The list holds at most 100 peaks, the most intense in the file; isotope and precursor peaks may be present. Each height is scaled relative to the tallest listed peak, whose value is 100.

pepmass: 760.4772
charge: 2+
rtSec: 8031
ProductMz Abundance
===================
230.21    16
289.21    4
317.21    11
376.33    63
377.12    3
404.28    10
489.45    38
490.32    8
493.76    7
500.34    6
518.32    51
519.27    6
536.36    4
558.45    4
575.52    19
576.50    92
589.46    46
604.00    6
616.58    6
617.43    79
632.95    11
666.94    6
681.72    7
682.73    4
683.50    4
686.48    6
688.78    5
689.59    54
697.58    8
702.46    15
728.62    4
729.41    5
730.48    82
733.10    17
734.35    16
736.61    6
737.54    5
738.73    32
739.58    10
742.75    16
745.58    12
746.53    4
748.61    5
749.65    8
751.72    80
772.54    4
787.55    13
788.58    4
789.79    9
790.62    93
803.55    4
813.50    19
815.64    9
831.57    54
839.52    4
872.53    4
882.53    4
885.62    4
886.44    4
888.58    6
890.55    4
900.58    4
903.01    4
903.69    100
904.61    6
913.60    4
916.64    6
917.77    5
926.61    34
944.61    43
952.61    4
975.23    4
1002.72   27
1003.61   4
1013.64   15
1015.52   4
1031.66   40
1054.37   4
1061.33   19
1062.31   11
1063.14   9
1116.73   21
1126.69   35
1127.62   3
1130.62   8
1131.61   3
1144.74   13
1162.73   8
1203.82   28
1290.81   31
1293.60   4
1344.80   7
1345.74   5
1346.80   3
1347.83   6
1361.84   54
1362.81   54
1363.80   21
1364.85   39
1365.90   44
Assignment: [TMT6plex]-SSNVLTLSLK[TMT6plex] [0.99]
Error: +0.8 ppm; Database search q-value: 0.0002; Stretches of unproven order: none
Assigned peaks:
289.21: a1
317.21: b1
376.33: y1 or a2
404.28: b2
489.45: y2
500.34: b3-H2O
518.32: b3
519.27: b3 isotope
558.45: y3-H2O
576.50: y3
589.46: a4
617.43: b4
689.59: y4
702.46: a5
730.48: b5
751.72: precursor-H2O^2
772.54: y5-H2O
790.62: y5
803.55: a6
813.50: b6-H2O
831.57: b6
885.62: y6-H2O
903.69: y6
904.61: y6 isotope
916.64: a7
926.61: b7-H2O
944.61: b7
1002.72: y7
1003.61: y7 isotope
1013.64: b8-H2O
1031.66: b8
1116.73: y8
1126.69: b9-H2O
1144.74: b9
1203.82: y9

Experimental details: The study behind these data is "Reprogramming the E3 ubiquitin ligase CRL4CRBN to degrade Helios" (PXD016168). Source organism: Homo sapiens. Experimental condition: run type: fraction series; strain: Jurkat; material: cells; health: T-cell acute lymphoblastic leukemia cell line; time: 4 hours; tmt channels: vehicle (DMSO) x3, ALV1 1 µM, ALV2 1 µM; fraction: 7. The enzyme used for digestion was trypsin. Instrument and fragmentation method: Orbitrap Fusion Lumos, CID. Fragments were measured at unit resolution, so match them within 0.5 m/z.